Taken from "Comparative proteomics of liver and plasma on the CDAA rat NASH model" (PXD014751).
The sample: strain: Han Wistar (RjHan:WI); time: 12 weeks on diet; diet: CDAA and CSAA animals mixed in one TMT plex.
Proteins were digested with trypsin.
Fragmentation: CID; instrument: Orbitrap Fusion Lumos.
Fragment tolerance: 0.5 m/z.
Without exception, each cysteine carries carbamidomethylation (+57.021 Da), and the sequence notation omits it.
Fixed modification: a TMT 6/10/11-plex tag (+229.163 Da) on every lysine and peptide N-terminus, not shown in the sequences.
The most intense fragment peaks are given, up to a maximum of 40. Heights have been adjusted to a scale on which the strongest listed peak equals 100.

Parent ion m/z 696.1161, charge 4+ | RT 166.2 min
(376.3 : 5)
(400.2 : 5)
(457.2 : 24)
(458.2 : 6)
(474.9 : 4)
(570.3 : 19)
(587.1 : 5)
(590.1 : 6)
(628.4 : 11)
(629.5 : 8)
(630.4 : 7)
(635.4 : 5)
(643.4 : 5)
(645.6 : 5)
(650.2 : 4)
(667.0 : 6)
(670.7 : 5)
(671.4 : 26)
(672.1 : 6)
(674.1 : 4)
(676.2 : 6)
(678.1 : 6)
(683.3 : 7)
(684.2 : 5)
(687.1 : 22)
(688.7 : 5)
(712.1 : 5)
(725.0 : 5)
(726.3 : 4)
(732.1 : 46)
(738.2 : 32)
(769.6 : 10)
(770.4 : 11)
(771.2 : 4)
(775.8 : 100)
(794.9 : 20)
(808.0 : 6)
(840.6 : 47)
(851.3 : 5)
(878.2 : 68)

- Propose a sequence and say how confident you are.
  KHISQISVADDDDESLLGHLM 0.99

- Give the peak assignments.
  y(3) 400.2
y(4) 457.2
y(5) 570.3
y(7) 770.4
b(10)^2+ 769.6
b(13)^3+ 628.4
b(16)^3+ 738.2
b(17)^3+ 775.8
b(18)^3+ 794.9
b(19)^3+ 840.6
b(20)^3+ 878.2
y(12)-18^2+ or b(14)^3+ 671.4
y(4) 13C 458.2

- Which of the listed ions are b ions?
  b10, b13, b16, b17, b18, b19 and b20.